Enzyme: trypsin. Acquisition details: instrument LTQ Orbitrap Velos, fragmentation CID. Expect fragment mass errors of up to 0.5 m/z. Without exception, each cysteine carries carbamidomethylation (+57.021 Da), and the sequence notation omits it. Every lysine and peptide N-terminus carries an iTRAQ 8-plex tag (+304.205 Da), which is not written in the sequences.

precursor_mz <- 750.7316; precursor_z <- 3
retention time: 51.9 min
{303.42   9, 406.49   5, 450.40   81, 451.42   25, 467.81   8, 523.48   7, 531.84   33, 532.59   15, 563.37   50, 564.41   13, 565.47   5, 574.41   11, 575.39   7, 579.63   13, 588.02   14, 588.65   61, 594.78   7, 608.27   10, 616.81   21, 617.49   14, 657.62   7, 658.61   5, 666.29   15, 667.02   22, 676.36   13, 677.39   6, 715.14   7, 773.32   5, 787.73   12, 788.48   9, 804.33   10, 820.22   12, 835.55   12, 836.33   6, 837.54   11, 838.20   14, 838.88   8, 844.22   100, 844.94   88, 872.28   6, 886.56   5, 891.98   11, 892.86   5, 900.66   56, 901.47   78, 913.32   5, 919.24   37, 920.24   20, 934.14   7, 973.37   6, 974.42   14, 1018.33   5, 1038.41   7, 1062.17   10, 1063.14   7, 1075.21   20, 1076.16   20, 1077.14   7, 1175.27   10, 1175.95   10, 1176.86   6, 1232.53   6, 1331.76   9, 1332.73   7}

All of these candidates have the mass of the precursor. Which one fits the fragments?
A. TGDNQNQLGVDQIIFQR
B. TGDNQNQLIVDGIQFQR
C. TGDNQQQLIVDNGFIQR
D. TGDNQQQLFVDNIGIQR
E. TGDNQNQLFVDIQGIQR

A; TGDNQNQLGVDQIIFQR. The b and y ion matches total 17 for A, 10 for B, 6 for C, 5 for D and 9 for E.

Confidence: 0.99
Fragment ions: b13++ = 844.22, y3 = 450.40, b14++ = 901.47, b8++ = 588.65, y4 = 563.37, y7 = 919.24, b7++ = 531.84, y3 isotope = 451.42, b9++ = 616.81, y7 isotope = 920.24, b10++ = 666.29, b15++ = 974.42, y4 isotope = 564.41, y5 = 676.36, b13-H2O++ = 835.55, b12++ = 787.73, b5 = 820.22, b14-H2O++ = 891.98, y6 = 804.33, b10 = 1331.76, b10 isotope = 1332.73, b16++ = 1038.41, y10++ = 594.78, b9 = 1232.53, y5 isotope = 677.39, y8 = 1018.33